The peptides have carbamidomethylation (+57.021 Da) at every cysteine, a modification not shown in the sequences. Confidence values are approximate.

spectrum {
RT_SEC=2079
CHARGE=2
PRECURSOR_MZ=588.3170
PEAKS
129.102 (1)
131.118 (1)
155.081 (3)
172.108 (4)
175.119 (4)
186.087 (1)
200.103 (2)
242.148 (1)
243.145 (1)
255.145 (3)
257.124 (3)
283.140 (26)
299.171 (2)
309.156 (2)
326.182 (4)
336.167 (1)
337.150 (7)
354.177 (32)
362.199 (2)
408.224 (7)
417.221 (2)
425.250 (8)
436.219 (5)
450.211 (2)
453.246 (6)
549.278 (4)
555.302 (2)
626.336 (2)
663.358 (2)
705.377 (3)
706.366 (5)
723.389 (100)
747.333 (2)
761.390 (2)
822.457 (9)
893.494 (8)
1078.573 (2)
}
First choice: PGQAVPAGSHVR [high]
Molecular formula: C50H82N18O15
Error: -1.1 ppm
Bond coverage: 8 of 11
Source protein: Nucleotide exchange factor SIL1 (SIL1, Q9H173)
Residues whose order the peaks leave open: G8-V11
Labelled peaks:
175.119	y1 +R
555.302	y5
626.336	y6 +A
723.389	y7 +P
362.199	y7^2+
822.457	y8 +V
893.494	y9 +A
1078.573	y11 +GQ
155.081	b2 +PG
283.140	b3 +Q
354.177	b4 +A
453.246	b5 +V
705.377	y7-18
706.366	y7-17
336.167	b4-18
337.150	b4-17
436.219	b5-17
255.145	a3
326.182	a4
425.250	a5
172.108	internal QA-28
186.087	internal GQ
200.103	internal QA
257.124	internal GQA
299.171	internal QAV
450.211	internal PAGSH
549.278	internal PAGSHV

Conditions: The sample was sourced from Homo sapiens. The method of fragmentation was HCD.